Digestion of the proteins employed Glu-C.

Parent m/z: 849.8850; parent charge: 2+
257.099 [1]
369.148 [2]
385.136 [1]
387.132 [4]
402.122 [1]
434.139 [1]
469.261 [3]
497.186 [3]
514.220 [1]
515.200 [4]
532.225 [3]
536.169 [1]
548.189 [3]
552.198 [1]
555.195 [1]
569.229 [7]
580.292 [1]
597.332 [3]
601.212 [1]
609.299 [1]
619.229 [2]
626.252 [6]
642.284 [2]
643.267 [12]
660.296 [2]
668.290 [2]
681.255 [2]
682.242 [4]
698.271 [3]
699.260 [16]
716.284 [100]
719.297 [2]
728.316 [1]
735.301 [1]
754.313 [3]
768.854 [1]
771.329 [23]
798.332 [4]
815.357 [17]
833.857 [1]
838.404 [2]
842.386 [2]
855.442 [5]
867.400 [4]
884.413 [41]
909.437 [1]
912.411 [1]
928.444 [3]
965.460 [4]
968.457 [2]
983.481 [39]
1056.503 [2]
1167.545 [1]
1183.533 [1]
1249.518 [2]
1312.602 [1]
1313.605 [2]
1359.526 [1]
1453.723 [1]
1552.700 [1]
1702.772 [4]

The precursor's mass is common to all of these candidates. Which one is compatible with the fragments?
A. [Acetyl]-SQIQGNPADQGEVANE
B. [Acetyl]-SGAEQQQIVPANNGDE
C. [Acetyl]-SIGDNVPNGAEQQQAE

The answer is B.

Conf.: 99%
Explained peaks:
mz,ion
515.200,b5
548.189,y5
569.229,internal PANNGD
601.212,y6-H2O
619.229,y6
626.252,b6-NH3
643.267,b6
698.271,y7-H2O
699.260,y7-NH3
716.284,y7
754.313,b7-NH3
771.329,b7
798.332,y8-NH3
815.357,y8
867.400,b8-NH3
884.413,b8
928.444,y9
965.460,b9-H2O
983.481,b9
1056.503,y10
1167.545,y11-NH3
1312.602,y12
1313.605,y12 M+1
1552.700,y15-NH3